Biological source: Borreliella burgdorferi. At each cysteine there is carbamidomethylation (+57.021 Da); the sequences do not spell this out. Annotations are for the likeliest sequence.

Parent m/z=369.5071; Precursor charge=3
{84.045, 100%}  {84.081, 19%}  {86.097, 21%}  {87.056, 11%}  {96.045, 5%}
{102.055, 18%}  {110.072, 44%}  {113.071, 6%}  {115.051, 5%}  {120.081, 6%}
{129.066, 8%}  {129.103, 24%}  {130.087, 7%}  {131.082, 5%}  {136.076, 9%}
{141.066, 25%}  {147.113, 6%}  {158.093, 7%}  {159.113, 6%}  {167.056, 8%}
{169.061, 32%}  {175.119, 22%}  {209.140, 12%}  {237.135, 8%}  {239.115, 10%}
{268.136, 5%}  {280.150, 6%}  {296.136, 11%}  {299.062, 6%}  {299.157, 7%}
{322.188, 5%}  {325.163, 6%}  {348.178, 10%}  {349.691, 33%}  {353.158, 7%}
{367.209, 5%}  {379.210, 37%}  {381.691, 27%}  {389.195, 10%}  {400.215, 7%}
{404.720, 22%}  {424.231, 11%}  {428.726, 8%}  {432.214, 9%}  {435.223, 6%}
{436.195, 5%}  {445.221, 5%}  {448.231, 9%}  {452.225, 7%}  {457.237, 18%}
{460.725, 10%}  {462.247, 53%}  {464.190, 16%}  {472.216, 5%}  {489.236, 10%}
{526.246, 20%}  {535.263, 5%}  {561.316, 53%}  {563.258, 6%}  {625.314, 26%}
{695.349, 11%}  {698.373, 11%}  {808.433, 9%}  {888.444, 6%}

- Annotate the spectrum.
  175.119: y1 +R, 322.188: y2 +F, 379.210: y3 +G, 526.246: y4 +M[Oxidation], 625.314: y5 +V, 381.691: y6^2 +H, 432.214: y7^2 +T, 460.725: y8^2 +G, 489.236: y9^2 +G, 158.093: y1-NH3, 462.247: y4-CH4SO, 561.316: y5-CH4SO, 698.373: y6-CH4SO, 349.691: y6-CH4SO^2, 400.215: y7-CH4SO^2, 428.726: y8-CH4SO^2, 457.237: y9-CH4SO^2, 169.061: b2-H2O, 464.190: b5-H2O, 563.258: b6-H2O, 102.055: a1, 348.178: parent-CH4SO^3, 296.136: internal GTH, 353.158: internal GGTH, 84.045: imm E-H2O, 110.072: imm H, 120.081: imm F

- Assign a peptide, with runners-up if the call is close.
  EGGTHVM[Oxidation]GFR (prob. 99%)

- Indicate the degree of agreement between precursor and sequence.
  The calculated m/z equals 369.5064; accordingly, the error equals +1.8 ppm.

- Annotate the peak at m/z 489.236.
  The identity of the m/z 489.236 peak is y9^2: the last 9 residues (GGTHVMGFR), charge 2+.